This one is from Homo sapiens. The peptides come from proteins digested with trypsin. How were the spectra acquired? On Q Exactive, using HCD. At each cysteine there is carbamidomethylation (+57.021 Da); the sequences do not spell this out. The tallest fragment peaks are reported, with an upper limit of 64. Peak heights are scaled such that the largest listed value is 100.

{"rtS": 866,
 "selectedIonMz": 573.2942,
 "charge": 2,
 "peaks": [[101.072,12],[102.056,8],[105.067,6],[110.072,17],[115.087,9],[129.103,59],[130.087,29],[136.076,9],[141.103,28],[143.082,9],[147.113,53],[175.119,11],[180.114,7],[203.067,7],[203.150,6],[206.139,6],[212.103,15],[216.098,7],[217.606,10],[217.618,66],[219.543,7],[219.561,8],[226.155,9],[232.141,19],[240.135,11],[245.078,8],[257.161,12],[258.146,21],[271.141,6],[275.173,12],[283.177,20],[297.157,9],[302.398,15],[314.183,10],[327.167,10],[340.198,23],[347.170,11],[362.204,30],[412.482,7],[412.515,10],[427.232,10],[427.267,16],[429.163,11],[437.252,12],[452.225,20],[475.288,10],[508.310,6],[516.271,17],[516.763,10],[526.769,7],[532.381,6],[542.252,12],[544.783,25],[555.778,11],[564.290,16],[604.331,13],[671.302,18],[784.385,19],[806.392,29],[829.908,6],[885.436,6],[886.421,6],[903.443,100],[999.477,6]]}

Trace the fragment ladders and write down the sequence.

Given a precursor m/z of 573.2942 and a charge of 2+, the neutral mass equals 1144.574 Da.

Reading from the C-terminal end, the y series starts at water plus a proton (19.018):
y1 147.113: +128.095 = K
y2 275.173: +128.060 = Q
y3 362.204: +87.031 = S
y4 475.288: +113.084 = L/I
y5 604.331: +129.043 = E
y7 806.392: +202.061 = a gap that could be A + M, or D + S
y8 903.443: +97.051 = P
Spacing between the final y ion and MH+: 242.14 = a gap that could be E + L/I, or K + N

From the N-terminus, the b series, with one proton (1.007) as its origin:
b(n) 340.198: +339.191 = a gap that this step does not resolve
b(n) 427.232: +87.034 = S
b(n) 671.302: +244.070 = a gap that could be D + E, or M(+15.99) + P
b(n) 784.385: +113.083 = L/I
b(n) 999.477: +215.092 = a gap that could be N + T, or Q + S
Last b ion to MH+ minus water: 128.09 = K

Across the two ladders, b 427.232 to the complement of y 604.331: 115.03 = D

What the steps support is [242.14]PSDELSQK; they leave the rest open. Each L may be isoleucine.

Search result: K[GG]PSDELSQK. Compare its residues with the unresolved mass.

K[GG] weighs 242.138, for the gap of 242.14.
Its calculated mass is 1144.572 Da, and the precursor gives 1144.574.

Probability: 99%
Labelled peaks:
m/z 903.443: y_8
m/z 129.103: y_1-H2O
m/z 147.113: y_1
m/z 362.204: y_3
m/z 806.392: y_7
m/z 130.087: y_1-NH3
m/z 340.198: b_2
m/z 258.146: y_2-NH3
m/z 452.225: y_8++
m/z 784.385: b_6
m/z 671.302: b_5
m/z 564.290: p-H2O++
m/z 604.331: y_5
m/z 257.161: y_2-H2O
m/z 101.072: immonium Q
m/z 275.173: y_2
m/z 429.163: PSDE internal
m/z 427.232: b_3
m/z 475.288: y_4
m/z 245.078: DE internal
m/z 102.056: immonium E
m/z 216.098: SQ internal
m/z 203.067: SD internal
m/z 885.436: y_8-H2O
m/z 999.477: b_8
m/z 886.421: y_8-NH3